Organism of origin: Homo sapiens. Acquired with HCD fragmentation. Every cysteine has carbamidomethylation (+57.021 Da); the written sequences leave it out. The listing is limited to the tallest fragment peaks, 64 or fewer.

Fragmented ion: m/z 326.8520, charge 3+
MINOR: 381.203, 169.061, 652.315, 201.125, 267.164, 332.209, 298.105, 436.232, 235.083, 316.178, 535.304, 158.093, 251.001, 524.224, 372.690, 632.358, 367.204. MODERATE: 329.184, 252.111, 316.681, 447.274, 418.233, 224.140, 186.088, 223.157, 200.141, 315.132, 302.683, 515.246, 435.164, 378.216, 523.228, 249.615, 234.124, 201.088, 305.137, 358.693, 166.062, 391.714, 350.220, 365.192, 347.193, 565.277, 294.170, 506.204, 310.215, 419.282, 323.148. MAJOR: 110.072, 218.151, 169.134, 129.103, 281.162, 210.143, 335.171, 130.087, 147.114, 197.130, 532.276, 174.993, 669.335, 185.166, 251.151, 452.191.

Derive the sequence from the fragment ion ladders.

The precursor ion at m/z 326.8520 carries charge 3+, so its neutral mass is 977.534 Da.

With water plus a proton (19.018) as the starting point, the y ladder from the C-terminus reads:
y1 147.114: +128.096 = K
y2 218.151: +71.037 = A
y3 347.193: +129.042 = E
y4 418.233: +71.040 = A
y5 532.276: +114.043 = N
y6 669.335: +137.059 = H
From the last y ion to the intact peptide (MH+): 309.21 = a gap, not read here

Reading from the N-terminal end, the b series starts at a proton (1.007):
b2 197.130: +196.123 = tentatively P + V, order unknown
b3 310.215: +113.085 = L/I
b4 447.274: +137.059 = H
b6 632.358: +185.084 = tentatively A + N, or G + Q, order unknown
The gap from the last b ion to the whole peptide (MH+, less water) is 328.17, which corresponds to a gap, not read here

These steps get as far as <gap 196.123>LHNAEAK, leaving the gaps open. Leu and Ile weigh the same, so both are written L.

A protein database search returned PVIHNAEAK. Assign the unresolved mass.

Gap 196.123 -> PV (196.121)
Total: 977.529 Da calculated, 977.534 Da from the precursor.

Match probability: 99%
Fragment ions:
ion	m/z
y1	147.114
y2	218.151
y3	347.193
y4	418.233
y5	532.276
y6	669.335
y6^2	335.171
y7^2	391.714
b2	197.130
b3	310.215
b4	447.274
b4^2	224.140
b5^2	281.162
b6	632.358
b6^2	316.681
b7^2	381.203
y1-18	129.103
y1-17	130.087
y2-18	200.141
y2-17	201.125
y3-18	329.184
y5-17	515.246
y6-17	652.315
b7-17^2	372.690
a2	169.134
a4	419.282
int. NA-28	158.093
int. NA	186.088
int. AE	201.088
int. IH-28	223.157
int. IH	251.151
int. HN	252.111
int. NAE	315.132
int. HNA	323.148
int. VIH	350.220
int. IHN	365.192
int. IHNA	436.232
int. HNAE	452.191
immonium H	110.072